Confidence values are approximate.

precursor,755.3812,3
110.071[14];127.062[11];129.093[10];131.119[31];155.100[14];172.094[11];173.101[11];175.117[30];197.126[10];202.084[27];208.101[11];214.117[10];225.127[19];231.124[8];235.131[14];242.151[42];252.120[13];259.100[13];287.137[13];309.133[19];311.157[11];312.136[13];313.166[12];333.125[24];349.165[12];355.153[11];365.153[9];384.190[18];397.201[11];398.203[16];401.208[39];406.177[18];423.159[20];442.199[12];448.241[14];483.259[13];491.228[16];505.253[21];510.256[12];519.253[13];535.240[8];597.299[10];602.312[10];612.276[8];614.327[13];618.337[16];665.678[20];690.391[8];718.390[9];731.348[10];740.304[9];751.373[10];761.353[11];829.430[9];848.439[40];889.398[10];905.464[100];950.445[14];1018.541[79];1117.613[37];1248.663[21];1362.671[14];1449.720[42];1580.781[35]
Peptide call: IQAGNSIMSNMVLGPHNVPER
Chance of being right: 99%
Competing matches: none found
Modified residues: none
Elemental formula: C95H158N30O30S2
Calculated monoisotopic mass: 2263.1202 Da
Backbone bonds with an ion: 13 of 20
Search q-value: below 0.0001
Order taken from the database: I1-Q2, A3-I7, N17-V18, P19-E20
Fragment annotation:
110.071 → imm(H)
175.117 → y(1)
202.084 → int. NS
214.117 → int. NV
225.127 → b(2)-17
242.151 → b(2)
287.137 → y(2)-17
333.125 → int. MSN
349.165 → int. PHN
384.190 → y(3)-17
401.208 → y(3)
483.259 → y(4)-17
597.299 → y(5)-17
614.327 → y(5)
751.373 → y(6)
848.439 → y(7)
905.464 → y(8)
1018.541 → y(9)
1117.613 → y(10)
1248.663 → y(11)
1362.671 → y(12)
1449.720 → y(13)
1580.781 → y(14)

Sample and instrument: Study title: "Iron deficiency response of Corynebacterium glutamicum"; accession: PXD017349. The sample under study is from Corynebacterium glutamicum ATCC 13032. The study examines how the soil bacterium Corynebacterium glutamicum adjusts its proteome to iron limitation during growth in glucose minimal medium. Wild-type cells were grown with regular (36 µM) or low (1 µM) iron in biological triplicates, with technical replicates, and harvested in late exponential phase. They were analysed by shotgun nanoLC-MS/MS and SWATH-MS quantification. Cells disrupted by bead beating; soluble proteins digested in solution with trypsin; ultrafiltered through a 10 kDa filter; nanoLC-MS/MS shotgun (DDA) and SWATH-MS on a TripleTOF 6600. Sample conditions: strain: ATCC 13032; genotype: wild type; material: cells; medium: glucose minimal medium; time: late exponential phase; treatment: regular iron; dose: 36 µM iron. The protease here was trypsin. The instrument in this experiment was TripleTOF 6600.